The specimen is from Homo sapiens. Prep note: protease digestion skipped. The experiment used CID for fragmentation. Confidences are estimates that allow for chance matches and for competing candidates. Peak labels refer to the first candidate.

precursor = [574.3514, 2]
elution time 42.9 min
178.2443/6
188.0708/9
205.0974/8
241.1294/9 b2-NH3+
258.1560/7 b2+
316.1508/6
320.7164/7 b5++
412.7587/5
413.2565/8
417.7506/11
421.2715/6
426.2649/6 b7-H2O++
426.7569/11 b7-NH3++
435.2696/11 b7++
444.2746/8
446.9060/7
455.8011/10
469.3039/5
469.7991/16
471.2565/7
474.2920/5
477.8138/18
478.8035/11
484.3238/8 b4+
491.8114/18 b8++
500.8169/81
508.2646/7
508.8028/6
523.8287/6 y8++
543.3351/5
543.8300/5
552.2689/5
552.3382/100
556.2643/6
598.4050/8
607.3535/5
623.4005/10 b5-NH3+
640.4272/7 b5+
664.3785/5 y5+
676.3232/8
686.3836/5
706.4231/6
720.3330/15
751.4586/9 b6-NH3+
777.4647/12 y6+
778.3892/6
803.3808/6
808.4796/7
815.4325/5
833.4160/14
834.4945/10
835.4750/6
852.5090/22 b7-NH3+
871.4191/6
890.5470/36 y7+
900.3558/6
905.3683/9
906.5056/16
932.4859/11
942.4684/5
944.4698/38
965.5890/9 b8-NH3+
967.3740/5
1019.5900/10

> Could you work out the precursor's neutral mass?
1146.688 Da = 2 × (m/z − 1.00728).

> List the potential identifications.
TRILRQTLF, 0.99

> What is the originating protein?
Proteasome subunit beta type-10 (PSMB10, P40306), residues 119 to 127.

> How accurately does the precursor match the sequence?
From the calculated m/z, 574.3509, an error of +0.8 ppm follows.